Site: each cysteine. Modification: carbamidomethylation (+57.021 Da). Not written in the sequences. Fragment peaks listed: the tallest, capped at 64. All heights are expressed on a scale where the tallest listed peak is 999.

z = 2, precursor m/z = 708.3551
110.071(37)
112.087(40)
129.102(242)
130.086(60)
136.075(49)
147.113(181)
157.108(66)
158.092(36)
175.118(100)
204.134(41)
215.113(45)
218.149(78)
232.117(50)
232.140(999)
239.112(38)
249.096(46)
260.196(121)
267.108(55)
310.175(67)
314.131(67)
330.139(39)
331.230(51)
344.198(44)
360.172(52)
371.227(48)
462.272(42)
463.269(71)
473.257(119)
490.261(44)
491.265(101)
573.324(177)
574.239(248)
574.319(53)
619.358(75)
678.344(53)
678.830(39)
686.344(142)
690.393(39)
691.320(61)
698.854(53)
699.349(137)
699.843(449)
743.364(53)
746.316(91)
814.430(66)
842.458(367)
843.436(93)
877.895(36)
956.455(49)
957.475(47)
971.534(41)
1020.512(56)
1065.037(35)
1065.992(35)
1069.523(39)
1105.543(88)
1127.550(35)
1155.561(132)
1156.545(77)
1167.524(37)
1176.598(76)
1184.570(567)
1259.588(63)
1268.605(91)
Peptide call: RACADATPIIDGR
Match confidence: 0.99
Elemental formula: C57H98N20O20S | Mass error: -2.2 ppm | Matched intensity: 55% | From protein: RRM domain-containing protein (MARPO_0216s0007, A0A2R6VZZ0) | Residues the ladder does not order: A2-A4, A6-T7
What each peak is: 112.087 = imm. R-NH3, 157.108 = y1-H2O, 158.092 = y1-NH3, 175.118 = y1, 215.113 = y2-NH3, 232.140 = y2, 314.131 = b6-H2O²⁺, 330.139 = y3-NH3, 360.172 = a3, 573.324 = y5, 574.239 = b5, 699.349 = precursor-H2O²⁺, 699.843 = precursor-NH3²⁺, 746.316 = b7, 842.458 = y8, 956.455 = b9, 957.475 = y9, 1069.523 = b10, 1167.524 = b11-NH3, 1184.570 = b11, 1259.588 = y12

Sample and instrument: Sample source (organism): Marchantia polymorpha. Recorded for this sample: run type: fraction series; material: thallus with rhizoids; pooled conditions: Tak-1, Tak-2, Mpfer-1, Mpmri-1; extract: strong cation exchange fractionation; fraction: SCX fraction 8. The protease here was trypsin. Fragmentation by HCD; spectra measured on Q Exactive Plus.